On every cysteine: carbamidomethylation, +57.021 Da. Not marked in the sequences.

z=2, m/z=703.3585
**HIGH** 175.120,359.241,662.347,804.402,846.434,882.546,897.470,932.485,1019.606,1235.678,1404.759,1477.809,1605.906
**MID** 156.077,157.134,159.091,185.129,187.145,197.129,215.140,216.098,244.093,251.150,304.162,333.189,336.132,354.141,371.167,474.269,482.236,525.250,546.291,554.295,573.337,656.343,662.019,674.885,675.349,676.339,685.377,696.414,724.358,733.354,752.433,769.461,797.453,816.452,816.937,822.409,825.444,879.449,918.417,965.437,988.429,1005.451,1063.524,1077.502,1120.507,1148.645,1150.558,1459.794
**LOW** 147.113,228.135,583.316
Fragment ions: y1 +R (175.12), y9 (932.49), y10 +M (1063.52), y11 +S (1150.56), b2 +LA (185.13), a2 (157.13)
Possible peptides: {"LAASMGADLTVNSR": 0.90}
Formula: C57H100N18O21S
Calculated monoisotopic mass: 1404.7031 Da
Matched intensity: 9%
Cleavages seen: 5 of 13
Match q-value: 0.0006
Order not fixed by the main ion series: L1-A2, G6-S13

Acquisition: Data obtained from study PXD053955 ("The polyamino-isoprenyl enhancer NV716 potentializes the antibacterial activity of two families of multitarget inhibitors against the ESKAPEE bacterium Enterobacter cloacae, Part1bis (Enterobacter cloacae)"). Species: Enterobacter cloacae. Sample details: strain: ATCC 23355; material: cell lysate; extract: streptavidin enrichment of click-labelled proteins. Digest: trypsin. For these measurements the instrument was Q Exactive Plus. Fragments with a clear isotope pattern were recalculated as singly charged ions.